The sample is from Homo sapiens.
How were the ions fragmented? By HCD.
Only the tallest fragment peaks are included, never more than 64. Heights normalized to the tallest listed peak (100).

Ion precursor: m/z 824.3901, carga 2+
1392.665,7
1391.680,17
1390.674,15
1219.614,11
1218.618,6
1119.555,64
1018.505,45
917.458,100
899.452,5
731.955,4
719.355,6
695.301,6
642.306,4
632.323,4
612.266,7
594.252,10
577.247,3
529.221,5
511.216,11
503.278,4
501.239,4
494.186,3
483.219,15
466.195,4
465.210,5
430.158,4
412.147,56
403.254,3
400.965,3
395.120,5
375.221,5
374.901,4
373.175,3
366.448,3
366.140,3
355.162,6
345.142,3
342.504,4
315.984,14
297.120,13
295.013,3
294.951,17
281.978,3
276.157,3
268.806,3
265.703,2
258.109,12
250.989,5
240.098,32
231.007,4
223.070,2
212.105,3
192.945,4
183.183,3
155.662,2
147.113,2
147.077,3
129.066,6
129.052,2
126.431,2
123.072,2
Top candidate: EQGDVTTPTSEQVEK
ID confidence: almost certain
Not ruled out: none
PTMs: none
Chemical formula: C67H110N18O30
Monoisotopic mass: 1646.7635 Da
Share of listed intensity explained: 71%
Taxon: Homo sapiens
Assignments:
y1: 147.113
y2: 276.157
y3: 375.221
y4: 503.278
y5: 632.323
y6: 719.355
y8: 917.458
y9: 1018.505
y10: 1119.555
y11: 1218.618
y13: 1390.674
b2: 258.109
b4: 430.158
b5: 529.221
y8-H2O: 899.452
y9-NH3 2+: 501.239
b2-H2O: 240.098
b3-H2O: 297.120
b4-H2O: 412.147
b5-H2O: 511.216
b6-H2O: 612.266
int. SEQ: 345.142
int. GDVT: 373.175
int. PTSEQV: 642.306
y13 isotope: 1391.680